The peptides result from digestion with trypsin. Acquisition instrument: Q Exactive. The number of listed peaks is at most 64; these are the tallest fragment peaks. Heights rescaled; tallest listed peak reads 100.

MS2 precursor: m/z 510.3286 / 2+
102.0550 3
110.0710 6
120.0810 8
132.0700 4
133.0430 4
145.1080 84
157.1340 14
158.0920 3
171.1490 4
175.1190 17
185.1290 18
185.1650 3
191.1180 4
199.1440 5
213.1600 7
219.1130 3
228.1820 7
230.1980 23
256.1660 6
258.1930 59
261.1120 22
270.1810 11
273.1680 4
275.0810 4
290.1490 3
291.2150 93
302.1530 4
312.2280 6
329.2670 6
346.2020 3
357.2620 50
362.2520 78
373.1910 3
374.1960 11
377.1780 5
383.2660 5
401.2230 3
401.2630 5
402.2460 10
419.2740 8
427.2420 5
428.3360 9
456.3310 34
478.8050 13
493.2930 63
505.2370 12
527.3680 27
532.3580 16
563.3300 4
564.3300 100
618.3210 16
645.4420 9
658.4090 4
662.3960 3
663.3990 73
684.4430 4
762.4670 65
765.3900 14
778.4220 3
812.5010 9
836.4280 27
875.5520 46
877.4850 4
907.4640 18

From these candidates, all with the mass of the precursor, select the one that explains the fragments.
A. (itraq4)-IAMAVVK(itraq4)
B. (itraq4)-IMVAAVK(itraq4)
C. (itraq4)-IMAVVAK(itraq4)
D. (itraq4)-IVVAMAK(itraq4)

Answer: D
Matched b and y ions per candidate: 3 for A, 4 for B, 5 for C and 11 for D.

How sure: almost certain
Peak labels:
145.1080 → cleaved tag
171.1490 → int. VV-CO
199.1440 → int. VV
230.1980 → a1
258.1930 → b1
270.1810 → int. VVA
291.2150 → y1
302.1530 → int. VAM
329.2670 → a2
357.2620 → b2
362.2520 → y2
373.1910 → int. VAMA
401.2230 → int. VVAM
428.3360 → a3
456.3310 → b3
493.2930 → y3
527.3680 → b4
564.3300 → y4
658.4090 → b5
663.3990 → y5
762.4670 → y6